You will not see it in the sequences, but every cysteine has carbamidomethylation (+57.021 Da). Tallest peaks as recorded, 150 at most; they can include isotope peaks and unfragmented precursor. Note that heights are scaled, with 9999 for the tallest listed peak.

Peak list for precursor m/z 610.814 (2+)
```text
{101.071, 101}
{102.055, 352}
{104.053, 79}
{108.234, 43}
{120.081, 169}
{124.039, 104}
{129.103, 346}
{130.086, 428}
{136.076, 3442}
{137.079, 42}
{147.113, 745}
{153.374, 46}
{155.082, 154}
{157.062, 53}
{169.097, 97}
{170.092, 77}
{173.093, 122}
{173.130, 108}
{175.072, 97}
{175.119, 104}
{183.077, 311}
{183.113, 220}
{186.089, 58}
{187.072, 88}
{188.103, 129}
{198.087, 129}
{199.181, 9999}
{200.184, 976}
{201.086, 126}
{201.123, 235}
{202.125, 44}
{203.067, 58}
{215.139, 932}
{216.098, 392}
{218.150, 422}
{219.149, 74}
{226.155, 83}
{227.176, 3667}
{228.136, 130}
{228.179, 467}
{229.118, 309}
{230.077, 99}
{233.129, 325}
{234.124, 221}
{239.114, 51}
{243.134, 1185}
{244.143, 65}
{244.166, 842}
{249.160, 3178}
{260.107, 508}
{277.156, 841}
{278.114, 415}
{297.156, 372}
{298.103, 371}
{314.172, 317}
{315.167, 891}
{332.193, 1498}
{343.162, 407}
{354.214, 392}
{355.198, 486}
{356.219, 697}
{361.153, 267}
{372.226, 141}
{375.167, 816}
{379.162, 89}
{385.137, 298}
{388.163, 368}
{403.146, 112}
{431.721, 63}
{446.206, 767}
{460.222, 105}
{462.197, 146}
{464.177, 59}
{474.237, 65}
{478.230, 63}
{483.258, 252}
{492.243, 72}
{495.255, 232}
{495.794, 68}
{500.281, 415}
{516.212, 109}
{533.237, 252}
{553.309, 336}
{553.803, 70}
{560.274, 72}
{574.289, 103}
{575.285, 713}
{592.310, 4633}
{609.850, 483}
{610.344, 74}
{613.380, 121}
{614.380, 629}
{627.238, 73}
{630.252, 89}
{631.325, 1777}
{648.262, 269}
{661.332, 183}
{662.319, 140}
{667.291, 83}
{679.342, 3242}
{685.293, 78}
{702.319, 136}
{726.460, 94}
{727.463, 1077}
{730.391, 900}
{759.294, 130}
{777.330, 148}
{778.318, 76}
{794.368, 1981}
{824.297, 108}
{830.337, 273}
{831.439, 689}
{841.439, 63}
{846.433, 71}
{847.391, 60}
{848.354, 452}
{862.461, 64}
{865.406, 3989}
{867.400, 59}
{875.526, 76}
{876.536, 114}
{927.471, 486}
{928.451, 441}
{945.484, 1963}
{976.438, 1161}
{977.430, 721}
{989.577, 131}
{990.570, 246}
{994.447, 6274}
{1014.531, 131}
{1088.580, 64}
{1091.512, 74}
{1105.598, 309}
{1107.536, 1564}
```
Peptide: ILEADSPYNAK (confidence 99%)
PTMs: none
Calculated mass: 1219.6085 Da
Bond coverage: 10 of 10
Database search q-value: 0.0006
Protein's organism: Trypanosoma brucei
Precursor neutral mass: 1219.613 Da
Residues the ladder does not order: none
Fragment ions: a2 = 199.181, y9 = 994.447, y5 = 592.310, y8 = 865.406, b2 = 227.176, Y immonium = 136.076, y6 = 679.342, y7 = 794.368, y10 = 1107.536, y3 = 332.193, LE internal = 243.134, y9-H2O = 976.438, a2 13C = 200.184, LE-CO internal = 215.139, y3-NH3 = 315.167, PYN internal = 375.167, PYNA internal = 446.206, y1 = 147.113, y9-NH3 = 977.430, y5-NH3 = 575.285, b3 = 356.219, b2 13C = 228.179, y1-NH3 = 130.086, y2 = 218.150, YN internal = 278.114, E immonium = 102.055, y1-H2O = 129.103, LEA internal = 314.172, EA-H2O internal = 183.077, y2-NH3 = 201.123, y4 = 495.255, y6-H2O = 661.332, SPYN internal = 462.197, y6-NH3 = 662.319, EA internal = 201.086, EA-CO internal = 173.093, EADS internal = 403.146, DS-CO internal = 175.072, AD internal = 187.072, y4-NH3 = 478.230, y8-H2O = 847.391, DS internal = 203.067, NA internal = 186.089, y2-NH3 13C = 202.125, Y immonium 13C = 137.079

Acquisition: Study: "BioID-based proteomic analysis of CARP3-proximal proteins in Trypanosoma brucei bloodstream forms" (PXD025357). Species: Trypanosoma brucei. Experimental condition: material: cells; time: bloodstream form. Proteins were proteolysed with trypsin. Acquisition was done on Q Exactive. Note that fragments of known charge are reported as if singly charged.